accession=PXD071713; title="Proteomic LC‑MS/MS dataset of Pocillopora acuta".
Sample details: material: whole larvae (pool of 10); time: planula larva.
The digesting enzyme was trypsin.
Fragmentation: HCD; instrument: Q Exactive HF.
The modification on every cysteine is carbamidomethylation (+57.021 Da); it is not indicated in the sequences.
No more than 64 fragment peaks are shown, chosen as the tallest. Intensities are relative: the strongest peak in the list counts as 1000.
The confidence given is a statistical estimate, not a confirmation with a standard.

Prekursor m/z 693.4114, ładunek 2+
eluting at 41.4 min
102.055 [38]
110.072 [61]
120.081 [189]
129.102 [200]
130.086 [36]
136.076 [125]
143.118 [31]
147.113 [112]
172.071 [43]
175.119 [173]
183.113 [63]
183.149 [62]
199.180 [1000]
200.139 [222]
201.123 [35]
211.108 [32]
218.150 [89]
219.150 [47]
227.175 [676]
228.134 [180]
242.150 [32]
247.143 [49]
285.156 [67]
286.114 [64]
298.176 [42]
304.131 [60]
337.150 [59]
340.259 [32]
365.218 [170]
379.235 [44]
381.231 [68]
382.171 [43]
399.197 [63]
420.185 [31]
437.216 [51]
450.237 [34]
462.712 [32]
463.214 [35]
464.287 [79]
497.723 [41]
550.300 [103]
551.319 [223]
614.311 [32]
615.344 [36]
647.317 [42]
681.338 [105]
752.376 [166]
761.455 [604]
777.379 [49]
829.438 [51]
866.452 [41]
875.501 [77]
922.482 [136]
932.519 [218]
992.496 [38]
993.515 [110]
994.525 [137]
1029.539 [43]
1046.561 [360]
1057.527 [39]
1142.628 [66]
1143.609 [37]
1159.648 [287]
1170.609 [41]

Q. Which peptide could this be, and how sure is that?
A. LIINGNPISVFAK [very strong, 99%]

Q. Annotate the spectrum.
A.
120.081 F immonium
129.102 y1-H2O
130.086 y1-NH3
147.113 y1
172.071 internal NG
199.180 a2
200.139 y2-H2O
201.123 y2-NH3
218.150 y2
219.150 internal VF-CO
227.175 b2
247.143 internal VF
285.156 internal ING
286.114 internal NGN
298.176 internal PIS
340.259 b3
365.218 y3
381.231 y7(2+)
399.197 internal INGN
464.287 y4
551.319 y5
761.455 y7
875.501 y8
932.519 y9
1029.539 y10-NH3
1046.561 y10
1142.628 y11-NH3
1159.648 y11
Probably mixed in: NIKEEYM[+15.9949]SAAGLAMLFDR, 3+, precursor 692.33. Ions: y1 175.119, b2 228.134, y3 437.216, y4 550.300, b5 614.311, y5 681.338, y6 752.376, b6 777.379, y8 922.482, y9 993.515